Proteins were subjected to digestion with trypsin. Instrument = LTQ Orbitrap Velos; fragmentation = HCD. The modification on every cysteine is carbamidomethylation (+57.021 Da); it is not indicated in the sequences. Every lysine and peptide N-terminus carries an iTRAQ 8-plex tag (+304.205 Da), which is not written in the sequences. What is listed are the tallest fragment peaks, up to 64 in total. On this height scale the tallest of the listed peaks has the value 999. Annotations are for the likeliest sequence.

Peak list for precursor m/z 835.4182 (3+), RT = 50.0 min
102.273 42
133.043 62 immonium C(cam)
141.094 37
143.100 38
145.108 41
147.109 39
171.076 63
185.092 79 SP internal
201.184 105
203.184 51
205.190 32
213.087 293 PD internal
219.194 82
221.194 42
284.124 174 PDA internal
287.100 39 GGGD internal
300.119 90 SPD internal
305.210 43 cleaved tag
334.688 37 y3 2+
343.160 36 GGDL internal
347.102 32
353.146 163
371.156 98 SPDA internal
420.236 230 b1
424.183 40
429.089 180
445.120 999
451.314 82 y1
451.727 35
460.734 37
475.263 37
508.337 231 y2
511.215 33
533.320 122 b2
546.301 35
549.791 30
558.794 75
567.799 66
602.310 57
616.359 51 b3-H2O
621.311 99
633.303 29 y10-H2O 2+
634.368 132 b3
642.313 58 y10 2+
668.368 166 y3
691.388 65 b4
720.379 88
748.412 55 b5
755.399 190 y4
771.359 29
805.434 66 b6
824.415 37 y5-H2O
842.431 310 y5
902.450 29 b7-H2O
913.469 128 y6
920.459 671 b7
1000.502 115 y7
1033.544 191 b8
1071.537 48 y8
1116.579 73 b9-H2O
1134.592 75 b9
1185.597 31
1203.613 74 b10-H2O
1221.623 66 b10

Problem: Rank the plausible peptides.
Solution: DLTGGGDLTSPDASASSCGK (0.99)

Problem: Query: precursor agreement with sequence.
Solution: Theoretical m/z = 835.4180, thus error = +0.2 ppm.

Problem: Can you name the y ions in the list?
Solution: y1, y2, y3, y4, y5, y6, y7, y8 and y10.